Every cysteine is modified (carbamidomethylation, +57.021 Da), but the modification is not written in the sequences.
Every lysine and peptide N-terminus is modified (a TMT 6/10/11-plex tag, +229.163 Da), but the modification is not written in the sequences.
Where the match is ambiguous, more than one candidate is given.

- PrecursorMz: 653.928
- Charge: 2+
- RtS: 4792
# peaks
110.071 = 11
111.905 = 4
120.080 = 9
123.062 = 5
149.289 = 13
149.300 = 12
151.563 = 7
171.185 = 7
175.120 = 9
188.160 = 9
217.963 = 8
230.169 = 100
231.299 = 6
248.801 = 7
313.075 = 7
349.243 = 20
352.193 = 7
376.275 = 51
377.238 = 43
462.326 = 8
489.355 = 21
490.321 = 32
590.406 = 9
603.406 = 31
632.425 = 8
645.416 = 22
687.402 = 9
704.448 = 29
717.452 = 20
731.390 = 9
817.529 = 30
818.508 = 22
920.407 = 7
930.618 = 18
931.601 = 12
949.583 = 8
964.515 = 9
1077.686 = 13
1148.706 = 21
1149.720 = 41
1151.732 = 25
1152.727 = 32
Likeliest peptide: FLINTIK
Posterior probability: 0.50
Other contenders: FLINTLK (prob. 0.50)
Peaks accounted for, assuming the first: 120.080 immonium F, 230.169 whole tag, 349.243 a1, 376.275 y1, 377.238 b1, 462.326 a2, 489.355 y2, 490.321 b2, 590.406 y3, 603.406 b3, 645.416 parent-NH3(2+), 704.448 y4, 717.452 b4, 817.529 y5, 930.618 y6

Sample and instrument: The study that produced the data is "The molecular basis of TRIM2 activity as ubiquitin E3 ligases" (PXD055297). Species in the dataset: Homo sapiens and Mus musculus. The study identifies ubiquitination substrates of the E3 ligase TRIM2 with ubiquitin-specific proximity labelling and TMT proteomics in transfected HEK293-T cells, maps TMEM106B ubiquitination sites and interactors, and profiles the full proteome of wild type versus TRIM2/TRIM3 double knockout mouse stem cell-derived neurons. Recorded for this sample: method: TMT isobaric labelling, high pH reversed-phase fractionation, nanoLC-MS/MS DDA; fraction: fraction 7. The proteins underwent trypsin digestion. Fragmentation was carried out by HCD.